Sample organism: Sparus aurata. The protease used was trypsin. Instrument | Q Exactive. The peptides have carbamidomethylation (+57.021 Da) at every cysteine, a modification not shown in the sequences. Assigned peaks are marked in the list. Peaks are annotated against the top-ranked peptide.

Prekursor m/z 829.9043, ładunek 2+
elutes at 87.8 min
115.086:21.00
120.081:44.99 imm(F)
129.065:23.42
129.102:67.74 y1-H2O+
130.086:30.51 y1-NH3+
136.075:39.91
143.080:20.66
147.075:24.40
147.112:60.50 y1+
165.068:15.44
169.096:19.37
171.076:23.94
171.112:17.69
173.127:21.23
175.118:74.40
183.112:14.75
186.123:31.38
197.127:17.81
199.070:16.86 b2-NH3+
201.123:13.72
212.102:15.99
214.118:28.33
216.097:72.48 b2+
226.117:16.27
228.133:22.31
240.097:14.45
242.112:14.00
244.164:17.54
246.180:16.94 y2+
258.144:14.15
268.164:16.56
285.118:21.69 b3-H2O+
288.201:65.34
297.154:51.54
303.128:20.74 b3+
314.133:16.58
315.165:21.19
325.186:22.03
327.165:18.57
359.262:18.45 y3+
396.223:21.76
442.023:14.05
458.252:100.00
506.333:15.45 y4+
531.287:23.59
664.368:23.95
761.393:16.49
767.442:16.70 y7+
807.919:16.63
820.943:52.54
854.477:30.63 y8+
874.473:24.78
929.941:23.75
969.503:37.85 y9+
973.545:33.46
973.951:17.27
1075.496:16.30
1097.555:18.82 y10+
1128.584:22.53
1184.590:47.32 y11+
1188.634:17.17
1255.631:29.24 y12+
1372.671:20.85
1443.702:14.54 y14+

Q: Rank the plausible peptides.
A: TNSTASQDSGGFFLVK
Reliability: 0.99
Alternatives: n/a

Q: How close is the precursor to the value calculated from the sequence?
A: Since the calculated m/z is 829.9047, the error works out to -0.4 ppm.

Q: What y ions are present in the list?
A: y1, y2, y3, y4, y7, y8, y9, y10, y11, y12 and y14.